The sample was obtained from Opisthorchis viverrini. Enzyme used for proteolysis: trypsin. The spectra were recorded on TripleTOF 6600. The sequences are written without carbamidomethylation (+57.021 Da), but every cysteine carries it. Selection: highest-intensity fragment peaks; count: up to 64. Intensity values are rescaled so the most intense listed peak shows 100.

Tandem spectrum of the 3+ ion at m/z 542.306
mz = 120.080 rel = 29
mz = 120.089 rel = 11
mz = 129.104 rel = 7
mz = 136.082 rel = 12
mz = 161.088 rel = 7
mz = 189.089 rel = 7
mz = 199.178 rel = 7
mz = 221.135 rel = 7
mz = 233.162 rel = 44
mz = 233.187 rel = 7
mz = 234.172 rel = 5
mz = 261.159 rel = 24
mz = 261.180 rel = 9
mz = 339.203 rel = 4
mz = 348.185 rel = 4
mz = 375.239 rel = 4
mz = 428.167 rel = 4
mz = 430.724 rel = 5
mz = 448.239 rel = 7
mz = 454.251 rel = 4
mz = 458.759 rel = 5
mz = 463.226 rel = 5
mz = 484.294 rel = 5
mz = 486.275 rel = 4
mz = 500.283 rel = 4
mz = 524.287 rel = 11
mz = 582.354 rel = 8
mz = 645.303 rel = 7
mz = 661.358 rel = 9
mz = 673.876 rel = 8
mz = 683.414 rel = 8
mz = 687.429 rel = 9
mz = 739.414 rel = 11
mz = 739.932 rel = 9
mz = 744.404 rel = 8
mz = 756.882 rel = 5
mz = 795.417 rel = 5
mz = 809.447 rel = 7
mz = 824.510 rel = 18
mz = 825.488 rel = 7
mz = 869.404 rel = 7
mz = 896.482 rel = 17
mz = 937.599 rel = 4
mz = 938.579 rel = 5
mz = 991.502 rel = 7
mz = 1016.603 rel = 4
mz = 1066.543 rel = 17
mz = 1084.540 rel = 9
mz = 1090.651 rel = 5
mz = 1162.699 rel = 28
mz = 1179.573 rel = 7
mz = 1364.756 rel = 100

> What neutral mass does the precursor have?
Take the m/z, subtract 1.00728, multiply what remains by 3, and you get 1623.896 Da.

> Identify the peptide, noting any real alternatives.
FISDPQIHSLIVQK
ID confidence: 99%

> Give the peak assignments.
immonium F (120.080) | y(1)-H2O (129.104) | a(2) (233.162) | b(2) (261.159) | int PQI (339.203) | b(3) (348.185) | b(4) (463.226) | y(12)-H2O++ (673.876) | y(6) (687.429) | y(13)++ (739.414) | b(13)++ (739.932) | y(7) (824.510) | y(8) (937.599) | y(10) (1162.699) | y(12) (1364.756)

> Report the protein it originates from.
Dynein heavy chain, cytoplasmic (X801_01302, A0A1S8X8M4), residues 63 to 76.

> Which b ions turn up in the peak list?
b2, b3, b4 and b13.

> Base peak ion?
The peak at m/z 1364.756 is y(12): the last 12 residues (SDPQIHSLIVQK), charge 1+.